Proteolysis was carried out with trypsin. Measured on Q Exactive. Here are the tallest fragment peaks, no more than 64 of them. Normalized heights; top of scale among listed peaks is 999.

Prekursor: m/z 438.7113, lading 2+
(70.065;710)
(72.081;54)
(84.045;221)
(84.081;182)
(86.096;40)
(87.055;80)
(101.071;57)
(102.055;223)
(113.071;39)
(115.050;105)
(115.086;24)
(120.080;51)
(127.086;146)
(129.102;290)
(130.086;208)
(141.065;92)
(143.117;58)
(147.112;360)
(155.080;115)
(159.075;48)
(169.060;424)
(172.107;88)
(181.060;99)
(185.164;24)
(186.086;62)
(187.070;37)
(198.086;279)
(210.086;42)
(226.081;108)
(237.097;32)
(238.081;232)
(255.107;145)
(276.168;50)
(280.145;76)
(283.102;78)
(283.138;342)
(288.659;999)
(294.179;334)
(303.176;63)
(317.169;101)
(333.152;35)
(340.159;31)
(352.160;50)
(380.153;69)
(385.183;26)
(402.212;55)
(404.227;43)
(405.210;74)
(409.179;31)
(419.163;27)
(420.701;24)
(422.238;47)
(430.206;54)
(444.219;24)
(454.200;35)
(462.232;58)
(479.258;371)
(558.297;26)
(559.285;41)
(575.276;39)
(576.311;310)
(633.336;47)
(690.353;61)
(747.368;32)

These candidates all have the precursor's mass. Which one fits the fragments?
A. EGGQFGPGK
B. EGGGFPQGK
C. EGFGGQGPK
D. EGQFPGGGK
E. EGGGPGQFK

It's E: EGGGPGQFK. How many b and y ions match? 6 for A, 8 for B, 4 for C, 4 for D and 11 for E.

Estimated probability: 0.99
Matched peaks:
mz,ion
70.065,imm P
84.045,imm E-H2O
84.081,imm K-NH3
87.055,int GG-CO
101.071,imm Q
102.055,a1
115.050,int GG
120.080,imm F
127.086,int GP-CO
129.102,y1-H2O
130.086,y1-NH3
147.112,y1
155.080,int GP
159.075,a2
169.060,b2-H2O
186.086,int GQ
187.070,b2
226.081,b3-H2O
276.168,y2-H2O
280.145,y5-NH3(2+)
283.102,b4-H2O
283.138,int PGQ
288.659,y5(2+)
294.179,y2
317.169,y6(2+)
333.152,int GQF
340.159,int GPGQ
380.153,b5-H2O
404.227,y3-H2O
405.210,y3-NH3
422.238,y3
430.206,int PGQF
462.232,y4-NH3
479.258,y4
559.285,y5-NH3
576.311,y5
633.336,y6
690.353,y7
747.368,y8